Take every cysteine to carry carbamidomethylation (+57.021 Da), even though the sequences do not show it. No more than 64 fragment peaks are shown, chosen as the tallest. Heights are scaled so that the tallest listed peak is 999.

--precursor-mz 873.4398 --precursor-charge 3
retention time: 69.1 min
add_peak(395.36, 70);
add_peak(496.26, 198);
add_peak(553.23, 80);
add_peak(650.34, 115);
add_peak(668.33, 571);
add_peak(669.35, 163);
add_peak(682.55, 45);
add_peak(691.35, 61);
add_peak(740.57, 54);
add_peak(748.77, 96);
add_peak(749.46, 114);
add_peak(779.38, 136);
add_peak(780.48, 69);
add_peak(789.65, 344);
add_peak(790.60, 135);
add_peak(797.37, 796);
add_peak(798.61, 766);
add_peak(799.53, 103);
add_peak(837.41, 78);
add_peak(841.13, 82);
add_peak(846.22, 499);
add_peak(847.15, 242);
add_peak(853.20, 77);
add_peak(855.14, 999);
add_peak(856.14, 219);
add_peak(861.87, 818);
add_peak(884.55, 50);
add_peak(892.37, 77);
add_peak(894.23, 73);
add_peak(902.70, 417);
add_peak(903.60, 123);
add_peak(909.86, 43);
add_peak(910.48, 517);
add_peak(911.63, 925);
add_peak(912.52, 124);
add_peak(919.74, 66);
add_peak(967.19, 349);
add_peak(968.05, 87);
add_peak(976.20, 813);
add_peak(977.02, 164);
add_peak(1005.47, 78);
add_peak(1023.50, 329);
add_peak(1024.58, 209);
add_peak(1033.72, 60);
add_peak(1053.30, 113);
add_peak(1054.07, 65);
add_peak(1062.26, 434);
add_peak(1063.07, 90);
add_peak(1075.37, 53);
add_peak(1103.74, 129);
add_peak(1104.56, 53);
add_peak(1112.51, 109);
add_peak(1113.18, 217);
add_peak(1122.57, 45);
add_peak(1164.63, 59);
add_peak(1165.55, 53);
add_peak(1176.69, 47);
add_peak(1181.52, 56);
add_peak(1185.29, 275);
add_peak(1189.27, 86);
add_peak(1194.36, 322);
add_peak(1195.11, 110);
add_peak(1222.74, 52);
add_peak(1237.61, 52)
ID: QIIDSRGNPTVEADVILEDGTYGR
Estimated confidence: near certain
Alternatives: none
Mods: none | Chemical formula: C111H180N32O41 | Precursor mass error: -0.3 ppm | Order taken from the database: Q1-I2, I3-N8, P9-V11, E12-A13
Fragment matches:
| m/z | ion |
|---|---|
| 395.36 | y3 |
| 496.26 | y4 |
| 553.23 | y5 |
| 650.34 | y6-H2O |
| 668.33 | y6 |
| 669.35 | y6 isotope |
| 691.35 | b13²⁺ |
| 748.77 | b14²⁺ |
| 779.38 | y7-H2O |
| 780.48 | y7-H2O isotope |
| 789.65 | b15-H2O²⁺ |
| 797.37 | y7 |
| 855.14 | b16²⁺ |
| 884.55 | b8 |
| 892.37 | y8-H2O |
| 902.70 | b17-H2O²⁺ |
| 910.48 | y8 |
| 911.63 | b17²⁺ |
| 967.19 | b18-H2O²⁺ |
| 976.20 | b18²⁺ |
| 1005.47 | y9-H2O |
| 1023.50 | y9 |
| 1024.58 | y9 isotope |
| 1033.72 | b19²⁺ |
| 1053.30 | b20-H2O²⁺ |
| 1062.26 | b20²⁺ |
| 1103.74 | b21-H2O²⁺ |
| 1112.51 | b21²⁺ |
| 1122.57 | y10 |
| 1164.63 | b11-NH3 |
| 1165.55 | b11-NH3 isotope |
| 1181.52 | b11 |
| 1185.29 | b22-H2O²⁺ |
| 1189.27 | y22²⁺ |
| 1194.36 | b22²⁺ |
| 1222.74 | b23²⁺ |
| 1237.61 | y11 |

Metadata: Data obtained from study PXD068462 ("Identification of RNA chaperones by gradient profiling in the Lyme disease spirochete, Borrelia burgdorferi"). Sample from Borreliella burgdorferi. Gradient profiling of Borrelia burgdorferi lysate on a glycerol gradient to find RNA-binding proteins that co-sediment with small RNAs and nascent mRNAs. Proteins in each gradient fraction of one lysate were identified by label-free LC-MS/MS; candidate proteins were then tested for RNA chaperone activity in vitro. Experimental condition: run type: fraction series; strain: B31-5A4; material: cell lysate; medium: BSK-II medium; extract: glycerol gradient 10-40% fraction; fraction: fraction 7. Digest: trypsin. MS instrument: LTQ Orbitrap Velos | fragmentation: CID. The fragment scans are low resolution (about ±0.5 m/z).